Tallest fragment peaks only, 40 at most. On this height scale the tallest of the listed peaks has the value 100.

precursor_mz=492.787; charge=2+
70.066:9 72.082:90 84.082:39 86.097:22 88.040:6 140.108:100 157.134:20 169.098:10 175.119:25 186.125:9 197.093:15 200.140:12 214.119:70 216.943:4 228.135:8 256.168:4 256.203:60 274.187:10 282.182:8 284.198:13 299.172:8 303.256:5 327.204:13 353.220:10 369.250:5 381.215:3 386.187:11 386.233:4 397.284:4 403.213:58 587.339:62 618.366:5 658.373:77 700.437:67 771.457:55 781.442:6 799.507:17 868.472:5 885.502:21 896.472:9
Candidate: VNLAK[+56.0262]PMR, probability 90%
Modifications: propionylation on K5; Share of listed intensity explained: 62%; Cleavages seen: 6 of 7; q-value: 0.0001; Protein: Peptidyl-prolyl cis-trans isomerase E (PPIE, Q9UNP9); Residues: 79-86; Protein's organism: Homo sapiens; Measured neutral mass: 983.559 Da
What each peak is:
175.119  y1
403.213  y3
587.339  y4
658.373  y5
771.457  y6
386.233  y6(2+)
885.502  y7
214.119  b2
327.204  b3
386.187  y3-NH3
868.472  y7-NH3
197.093  b2-NH3
381.215  b4-NH3
186.125  a2
200.140  int(NL-CO)
228.135  int(NL)
256.168  int(AK[+56.0262])
282.182  int(K[+56.0262]P)
299.172  int(NLA)
353.220  int(AK[+56.0262]P)
369.250  int(LAK[+56.0262])
70.066  P immonium
72.082  V immonium
86.097  L/I immonium

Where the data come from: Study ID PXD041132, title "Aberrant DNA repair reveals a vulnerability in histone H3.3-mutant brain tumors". The biological material was derived from Homo sapiens. The sample: strain: U2OS; material: cells (histone gel bands from total extract). The protease here was trypsin. Acquisition: HCD on Q Exactive HF.